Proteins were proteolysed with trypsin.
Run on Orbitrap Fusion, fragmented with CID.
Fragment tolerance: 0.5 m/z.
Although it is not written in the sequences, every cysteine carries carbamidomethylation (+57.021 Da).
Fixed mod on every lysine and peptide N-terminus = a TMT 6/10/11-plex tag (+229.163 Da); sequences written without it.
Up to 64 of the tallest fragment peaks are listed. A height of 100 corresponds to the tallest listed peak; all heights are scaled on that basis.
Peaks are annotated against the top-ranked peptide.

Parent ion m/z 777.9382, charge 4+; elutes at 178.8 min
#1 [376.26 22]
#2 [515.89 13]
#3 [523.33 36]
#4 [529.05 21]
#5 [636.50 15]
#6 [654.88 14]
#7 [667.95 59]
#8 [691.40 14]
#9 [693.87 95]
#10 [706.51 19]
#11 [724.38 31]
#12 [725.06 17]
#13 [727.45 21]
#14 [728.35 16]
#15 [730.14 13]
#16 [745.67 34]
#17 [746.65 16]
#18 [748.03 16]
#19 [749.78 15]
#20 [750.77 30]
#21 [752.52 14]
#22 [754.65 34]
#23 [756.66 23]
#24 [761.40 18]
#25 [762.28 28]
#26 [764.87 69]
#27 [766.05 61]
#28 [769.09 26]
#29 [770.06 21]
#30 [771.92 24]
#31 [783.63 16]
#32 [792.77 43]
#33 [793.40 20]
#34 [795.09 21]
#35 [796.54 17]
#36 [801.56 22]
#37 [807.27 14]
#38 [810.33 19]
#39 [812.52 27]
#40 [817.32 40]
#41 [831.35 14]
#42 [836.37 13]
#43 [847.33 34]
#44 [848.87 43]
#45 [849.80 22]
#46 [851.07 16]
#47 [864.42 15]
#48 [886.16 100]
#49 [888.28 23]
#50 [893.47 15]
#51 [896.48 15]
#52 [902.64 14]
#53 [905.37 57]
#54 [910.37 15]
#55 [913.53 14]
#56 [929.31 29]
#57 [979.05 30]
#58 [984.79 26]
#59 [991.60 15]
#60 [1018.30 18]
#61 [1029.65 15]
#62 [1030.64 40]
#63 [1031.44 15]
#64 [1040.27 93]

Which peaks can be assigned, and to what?
mz,ion
376.26,y1
667.95,y9++
693.87,y16+++
706.51,b11++
724.38,y10++
792.77,y11++
847.33,b20+++
929.31,b6
991.60,y15++
1040.27,y16++ or y7

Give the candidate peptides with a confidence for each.
1. EQINSQTPGNLLHLFFTNVRPPK - 99%

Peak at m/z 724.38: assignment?
The peak at m/z 724.38 is assigned to y10++, which represents the last 10 residues (LFFTNVRPPK), charge 2+.

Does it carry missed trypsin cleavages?
No.

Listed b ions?
b6, b11 and b20.

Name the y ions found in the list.
y1, y9, y10, y11, y15 and y16.